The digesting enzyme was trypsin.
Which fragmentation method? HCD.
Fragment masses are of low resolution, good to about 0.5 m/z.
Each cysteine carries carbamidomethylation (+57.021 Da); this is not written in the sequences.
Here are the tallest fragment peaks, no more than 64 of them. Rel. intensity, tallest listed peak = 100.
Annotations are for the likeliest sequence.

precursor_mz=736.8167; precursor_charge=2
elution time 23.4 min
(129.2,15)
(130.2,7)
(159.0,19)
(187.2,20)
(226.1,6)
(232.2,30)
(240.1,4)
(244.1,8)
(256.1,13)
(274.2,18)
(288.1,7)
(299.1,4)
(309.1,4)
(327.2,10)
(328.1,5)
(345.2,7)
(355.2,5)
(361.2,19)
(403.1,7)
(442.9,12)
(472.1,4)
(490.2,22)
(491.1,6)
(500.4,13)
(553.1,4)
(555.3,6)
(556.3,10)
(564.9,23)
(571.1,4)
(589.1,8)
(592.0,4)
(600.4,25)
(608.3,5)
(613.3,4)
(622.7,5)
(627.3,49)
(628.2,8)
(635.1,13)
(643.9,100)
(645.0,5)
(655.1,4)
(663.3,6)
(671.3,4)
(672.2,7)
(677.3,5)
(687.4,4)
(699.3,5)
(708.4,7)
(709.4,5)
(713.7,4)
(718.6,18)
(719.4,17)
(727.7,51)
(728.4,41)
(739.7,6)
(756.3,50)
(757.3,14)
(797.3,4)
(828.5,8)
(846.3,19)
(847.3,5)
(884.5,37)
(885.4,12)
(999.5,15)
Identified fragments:
mz,ion
232.2,y2
361.2,y3
490.2,y4
627.3,y5
756.3,y6
884.5,y7
442.9,y7(2+)
999.5,y8
500.4,y8(2+)
564.9,y9(2+)
600.4,y10(2+)
643.9,y11(2+)
708.4,y12(2+)
187.2,b2
274.2,b3
345.2,b4
589.1,b6
846.3,b8
635.1,y11-H2O(2+)
256.1,b3-H2O
327.2,b4-H2O
571.1,b6-H2O
699.3,b7-H2O
159.0,a2
727.7,p-H2O(2+)
491.1,y4+i
628.2,y5+i
757.3,y6+i
847.3,b8+i
885.4,y7+i
Possible peptides:
1. GESAEDKEHEEGR (prob. 99%)
Mods: none
Chemical formula: C57H89N19O27
Calculated mass: 1471.6175 Da
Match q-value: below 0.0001
Order taken from the database: G12-R13